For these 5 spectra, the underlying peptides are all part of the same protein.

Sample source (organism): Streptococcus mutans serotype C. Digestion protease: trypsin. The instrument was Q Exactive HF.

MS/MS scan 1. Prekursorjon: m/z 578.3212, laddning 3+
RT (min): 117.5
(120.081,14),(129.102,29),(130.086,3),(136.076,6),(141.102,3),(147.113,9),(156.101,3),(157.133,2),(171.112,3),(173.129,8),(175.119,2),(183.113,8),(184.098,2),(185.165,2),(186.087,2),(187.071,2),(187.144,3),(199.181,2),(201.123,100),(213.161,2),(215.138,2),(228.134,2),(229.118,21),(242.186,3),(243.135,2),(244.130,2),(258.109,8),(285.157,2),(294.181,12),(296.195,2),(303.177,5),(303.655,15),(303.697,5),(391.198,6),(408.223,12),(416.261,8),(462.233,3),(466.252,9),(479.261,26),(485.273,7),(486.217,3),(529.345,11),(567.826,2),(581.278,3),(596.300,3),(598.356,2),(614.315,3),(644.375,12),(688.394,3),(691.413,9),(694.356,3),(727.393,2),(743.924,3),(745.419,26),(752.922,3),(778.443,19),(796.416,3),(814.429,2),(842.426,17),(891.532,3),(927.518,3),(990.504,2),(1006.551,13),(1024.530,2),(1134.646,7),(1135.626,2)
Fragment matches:
mz,ion
147.113,y1 +K
294.181,y2 +F
408.223,y3 +N
479.261,y4 +A
691.413,y6 +LV
778.443,y7 +S
891.532,y8 +I
1006.551,y9 +D
1134.646,y10 +K
567.826,y10²⁺
688.394,y13²⁺ +GAL
752.922,y14²⁺ +E
229.118,b2 +DL
486.217,b5 +EGA
727.393,b7 +LK
842.426,b8 +D
129.102,y1-H2O
130.086,y1-NH3
391.198,y3-NH3
462.233,y4-NH3
743.924,y14-H2O²⁺
1024.530,b10-H2O
201.123,a2
814.429,a8
171.112,VA internal
185.165,LV-CO internal
186.087,AN internal
187.071,EG internal
213.161,LV internal
242.186,LK internal
243.135,LE internal
244.130,KD internal
258.109,EGA internal
285.157,VAN internal
120.081,immonium F
Sequence: DLEGALKDISLVANFK
Match probability: 99%
Apparently also in the isolation window: LTSDFAQNITDILAGR, charge 3, m/z 578.97; its peaks: y1 175.119, b2 215.138, y3 303.177, y4 416.261, y5 529.345, y6 644.375, y7 745.419

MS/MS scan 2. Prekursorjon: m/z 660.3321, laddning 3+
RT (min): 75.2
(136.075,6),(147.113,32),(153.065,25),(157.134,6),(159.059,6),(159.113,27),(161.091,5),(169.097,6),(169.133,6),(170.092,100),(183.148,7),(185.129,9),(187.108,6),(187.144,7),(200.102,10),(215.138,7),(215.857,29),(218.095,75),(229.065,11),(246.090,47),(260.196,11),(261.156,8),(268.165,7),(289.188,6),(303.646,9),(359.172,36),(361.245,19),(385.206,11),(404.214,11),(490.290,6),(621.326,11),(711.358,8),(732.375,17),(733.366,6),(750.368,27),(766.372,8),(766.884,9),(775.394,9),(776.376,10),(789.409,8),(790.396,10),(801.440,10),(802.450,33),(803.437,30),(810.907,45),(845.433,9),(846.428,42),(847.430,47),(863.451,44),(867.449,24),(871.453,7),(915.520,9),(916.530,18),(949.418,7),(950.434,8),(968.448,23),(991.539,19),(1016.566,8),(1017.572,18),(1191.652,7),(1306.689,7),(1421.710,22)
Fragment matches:
mz,ion
147.113,y1 +K
260.196,y2 +I
361.245,y3 +T
490.290,y4 +E
621.326,y5 +M
750.368,y6 +E
863.451,y7 +I
991.539,y8 +K
1191.652,y10 +SL
1306.689,y11 +D
1421.710,y12 +D
711.358,y12²⁺
775.394,y13²⁺ +Q
810.907,y14²⁺ +A
867.449,y15²⁺ +L
246.090,b2 +NM
359.172,b3 +L
845.433,y7-H2O
846.428,y7-NH3
766.884,y13-NH3²⁺
229.065,b2-NH3
218.095,a2
157.134,LA-CO internal
185.129,LA internal
187.144,TI-CO internal
200.102,AQ internal
215.138,TI internal
Sequence: NMLAQDDSLKIEMETIK
Match probability: 99%

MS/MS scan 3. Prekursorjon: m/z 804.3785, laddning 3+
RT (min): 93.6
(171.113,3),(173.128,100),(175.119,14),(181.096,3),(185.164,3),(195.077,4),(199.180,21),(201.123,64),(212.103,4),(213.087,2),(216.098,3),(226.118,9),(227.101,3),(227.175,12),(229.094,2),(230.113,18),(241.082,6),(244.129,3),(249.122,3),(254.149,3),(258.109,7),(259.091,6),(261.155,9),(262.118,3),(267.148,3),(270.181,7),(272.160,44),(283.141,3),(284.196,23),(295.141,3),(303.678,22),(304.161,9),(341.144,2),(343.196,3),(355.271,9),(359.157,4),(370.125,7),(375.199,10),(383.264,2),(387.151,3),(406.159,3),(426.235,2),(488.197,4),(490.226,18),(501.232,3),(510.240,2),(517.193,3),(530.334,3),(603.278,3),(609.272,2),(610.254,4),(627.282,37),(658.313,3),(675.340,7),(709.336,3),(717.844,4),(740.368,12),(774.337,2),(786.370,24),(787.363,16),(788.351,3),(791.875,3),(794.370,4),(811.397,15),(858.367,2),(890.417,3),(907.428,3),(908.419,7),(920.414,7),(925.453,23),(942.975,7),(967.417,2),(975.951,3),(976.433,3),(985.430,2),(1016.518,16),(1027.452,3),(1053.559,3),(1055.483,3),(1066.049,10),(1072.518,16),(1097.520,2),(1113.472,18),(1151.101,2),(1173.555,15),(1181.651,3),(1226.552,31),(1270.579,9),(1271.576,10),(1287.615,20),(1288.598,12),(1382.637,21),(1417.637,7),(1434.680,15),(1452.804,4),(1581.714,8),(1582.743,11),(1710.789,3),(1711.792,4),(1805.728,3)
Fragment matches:
mz,ion
261.155,y2 +NK
375.199,y3 +N
490.226,y4 +D
627.282,y5 +H
740.368,y6 +L
811.397,y7 +A
925.453,y8 +N
1072.518,y9 +F
1173.555,y10 +T
1287.615,y11 +N
1434.680,y12 +F
717.844,y12²⁺
1710.789,y14 +EF
920.414,y15²⁺ +E
201.123,b2 +SL
272.160,b3 +A
343.196,b4 +A
244.129,y2-NH3
609.272,y5-H2O
610.254,y5-NH3
794.370,y7-NH3
907.428,y8-H2O
908.419,y8-NH3
1055.483,y9-NH3
1270.579,y11-NH3
1417.637,y12-NH3
709.336,y12-NH3²⁺
975.951,y16-NH3²⁺
254.149,b3-H2O
426.235,b5-H2O
1582.743,b14-H2O
173.128,a2
212.103,TQ-H2O internal
216.098,NT internal
229.094,NN internal
230.113,TQ internal
241.082,EE-H2O internal
249.122,TF internal
258.109,QE internal
259.091,EE internal
262.118,FN internal
341.144,TQE-H2O internal
359.157,TQE internal
387.151,QEE internal
406.159,EEF internal
488.197,TQEE internal
1271.576,y11-NH3 isotope
1711.792,y14 isotope
Sequence: SLAATQEEFFNTFNALHDNNK
Match probability: 99%

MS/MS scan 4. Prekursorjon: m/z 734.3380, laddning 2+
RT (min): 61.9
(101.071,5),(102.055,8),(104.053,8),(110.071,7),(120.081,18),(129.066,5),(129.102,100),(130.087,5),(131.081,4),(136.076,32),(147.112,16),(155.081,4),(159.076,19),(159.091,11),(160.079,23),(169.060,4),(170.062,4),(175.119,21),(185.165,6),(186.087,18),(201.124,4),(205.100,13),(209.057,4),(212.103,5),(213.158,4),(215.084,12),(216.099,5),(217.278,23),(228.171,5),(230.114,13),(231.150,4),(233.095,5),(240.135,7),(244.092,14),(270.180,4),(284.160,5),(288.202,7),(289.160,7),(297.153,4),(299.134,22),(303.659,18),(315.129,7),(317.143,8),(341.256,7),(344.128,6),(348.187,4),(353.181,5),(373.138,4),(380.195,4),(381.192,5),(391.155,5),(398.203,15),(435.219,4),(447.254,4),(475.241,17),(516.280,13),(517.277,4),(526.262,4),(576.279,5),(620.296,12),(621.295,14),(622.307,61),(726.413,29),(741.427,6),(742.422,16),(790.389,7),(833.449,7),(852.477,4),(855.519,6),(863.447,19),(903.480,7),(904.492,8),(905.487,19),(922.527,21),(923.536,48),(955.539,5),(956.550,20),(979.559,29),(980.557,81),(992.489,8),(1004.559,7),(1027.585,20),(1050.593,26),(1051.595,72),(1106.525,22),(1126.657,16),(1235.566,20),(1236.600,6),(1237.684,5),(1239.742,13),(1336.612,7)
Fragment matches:
mz,ion
175.119,y1 +R
289.160,y2 +N
475.241,y3 +W
622.307,y4 +F
863.447,y6 +QI
992.489,y7 +E
1106.525,y8 +N
1235.566,y9 +E
1336.612,y10 +T
233.095,b2 +MT
215.084,b2-H2O
344.128,b3-H2O
205.100,a2
101.071,immonium Q
102.055,immonium E
104.053,immonium M
120.081,immonium F
159.091,immonium W
Sequence: MTENEQIFWNR
Match probability: 99%

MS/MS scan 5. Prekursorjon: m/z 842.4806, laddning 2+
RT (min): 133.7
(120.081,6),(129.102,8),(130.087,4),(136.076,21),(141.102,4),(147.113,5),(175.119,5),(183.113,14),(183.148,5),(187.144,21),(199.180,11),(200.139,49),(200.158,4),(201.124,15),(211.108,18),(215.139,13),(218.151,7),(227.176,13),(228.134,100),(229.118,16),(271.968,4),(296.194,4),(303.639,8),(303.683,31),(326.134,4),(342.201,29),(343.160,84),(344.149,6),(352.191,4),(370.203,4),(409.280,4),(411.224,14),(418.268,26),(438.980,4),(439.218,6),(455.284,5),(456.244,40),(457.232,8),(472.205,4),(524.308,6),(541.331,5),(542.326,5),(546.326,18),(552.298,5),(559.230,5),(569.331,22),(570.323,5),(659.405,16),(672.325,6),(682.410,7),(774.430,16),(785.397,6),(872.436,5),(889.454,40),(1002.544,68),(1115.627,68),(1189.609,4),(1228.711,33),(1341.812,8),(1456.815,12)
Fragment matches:
mz,ion
147.113,y1 +K
218.151,y2 +A
418.268,y4 +SL
546.326,y5 +Q
659.405,y6 +I
774.430,y7 +D
889.454,y8 +D
1002.544,y9 +I
1115.627,y10 +L
1228.711,y11 +L
1341.812,y12 +L
1456.815,y13 +D
228.134,b2 +NL
343.160,b3 +D
456.244,b4 +L
569.331,b5 +L
682.410,b6 +L
129.102,y1-H2O
130.087,y1-NH3
201.124,y2-NH3
872.436,y8-NH3
211.108,b2-NH3
326.134,b3-NH3
439.218,b4-NH3
552.298,b5-NH3
200.139,a2
541.331,a5
199.180,LL-CO internal
227.176,LL internal
229.118,LD internal
342.201,LDL internal
455.284,LDLL internal
472.205,DDIQ internal
Sequence: NLDLLLIDDIQSLAK
Match probability: 99%

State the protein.
Chromosomal replication initiator protein DnaA (dnaA, Q8DWN9).

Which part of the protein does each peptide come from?
MTENEQIFWNR (1-11), NLDLLLIDDIQSLAK (208-222), SLAATQEEFFNTFNALHDNNK (224-244), DLEGALKDISLVANFK (317-332), NMLAQDDSLKIEMETIK (432-448).

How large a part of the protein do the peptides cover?
Coverage: 80 of 452 residues, 18%.